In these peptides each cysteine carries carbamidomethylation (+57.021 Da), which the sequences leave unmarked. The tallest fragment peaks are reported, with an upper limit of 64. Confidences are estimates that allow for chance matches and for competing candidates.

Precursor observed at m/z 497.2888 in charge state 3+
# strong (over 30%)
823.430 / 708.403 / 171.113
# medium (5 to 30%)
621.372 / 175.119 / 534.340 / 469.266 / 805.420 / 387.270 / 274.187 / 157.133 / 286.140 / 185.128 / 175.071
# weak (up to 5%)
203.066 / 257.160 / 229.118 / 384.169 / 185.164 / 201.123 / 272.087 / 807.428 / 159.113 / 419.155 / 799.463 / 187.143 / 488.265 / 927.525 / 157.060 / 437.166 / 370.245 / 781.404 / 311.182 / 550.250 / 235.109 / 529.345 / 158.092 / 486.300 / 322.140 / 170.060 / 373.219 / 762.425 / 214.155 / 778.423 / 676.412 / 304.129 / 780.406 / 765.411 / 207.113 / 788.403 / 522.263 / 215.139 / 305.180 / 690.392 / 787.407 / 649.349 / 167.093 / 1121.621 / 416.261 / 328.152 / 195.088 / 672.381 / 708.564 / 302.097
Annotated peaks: 175.119 -> y1 | 157.133 -> a2 | 185.128 -> b2 | 799.463 -> y7 | 927.525 -> y8 | 158.092 -> y1-NH3 | 486.300 -> y4 | 373.219 -> y3 | 762.425 -> b8
Matches:
1. LAAIGHQAIELPTR (prob. 0.90)
PTMs: none; Elemental formula: C66H112N20O19; Monoisotopic mass: 1488.8413 Da; Mass error: +2.2 ppm; Intensity explained: 11%; Bonds covered: 7 of 13; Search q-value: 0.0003; From protein: Cobyrinic acid a,c-diamide synthase (cobB, Q1LGC0); Organism: Cupriavidus metallidurans; Measured neutral mass: 1488.845 Da

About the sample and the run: Sample from Cupriavidus metallidurans CH34. Sample details: medium: Tris-buffered mineral salt medium with sodium gluconate. The protease used was trypsin. The instrument in this experiment was Orbitrap Exploris 480; ions were fragmented by HCD.